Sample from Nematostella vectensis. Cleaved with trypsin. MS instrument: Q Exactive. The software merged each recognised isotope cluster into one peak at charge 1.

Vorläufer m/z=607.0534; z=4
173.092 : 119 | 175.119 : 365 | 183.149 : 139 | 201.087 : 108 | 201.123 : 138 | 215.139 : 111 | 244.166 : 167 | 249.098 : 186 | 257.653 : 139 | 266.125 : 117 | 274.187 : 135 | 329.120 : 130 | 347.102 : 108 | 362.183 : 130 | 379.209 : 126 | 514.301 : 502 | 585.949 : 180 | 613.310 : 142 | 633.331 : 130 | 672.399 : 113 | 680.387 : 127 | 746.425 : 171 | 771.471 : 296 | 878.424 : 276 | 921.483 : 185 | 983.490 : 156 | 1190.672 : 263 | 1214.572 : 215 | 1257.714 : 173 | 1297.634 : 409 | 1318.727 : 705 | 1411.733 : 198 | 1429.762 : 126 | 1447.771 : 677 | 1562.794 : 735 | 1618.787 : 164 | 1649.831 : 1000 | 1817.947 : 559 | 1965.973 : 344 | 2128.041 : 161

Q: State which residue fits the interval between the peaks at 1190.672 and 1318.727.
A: The spacing of 128.055 matches glutamine (Q), whose residue mass is 128.059.

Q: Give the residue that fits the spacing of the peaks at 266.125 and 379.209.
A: They sit 113.084 apart, and that matches leucine or isoleucine (L/I) (residue mass 113.084).

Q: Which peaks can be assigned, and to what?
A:
y1 +R: 175.12
y4 +PLE: 514.30
y4++: 257.65
y7 +PYF: 921.48
y9 +LR: 1190.67
y10 +Q: 1318.73
y11 +E: 1447.77
y12 +D: 1562.79
y13 +S: 1649.83
b2 +QH: 266.13
b3 +L: 379.21
b5 +FS: 613.31
y11-H2O: 1429.76
b2-NH3: 249.10
b3-NH3: 362.18

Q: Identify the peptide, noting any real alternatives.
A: QHLFSYSDEQLRPYFPLER
Chance of being right: 99%
Lower-ranked matches: none found

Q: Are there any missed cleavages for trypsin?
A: No, none.

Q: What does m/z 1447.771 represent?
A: m/z 1447.771, ion y11, the last 11 residues (EQLRPYFPLER), charge 1+.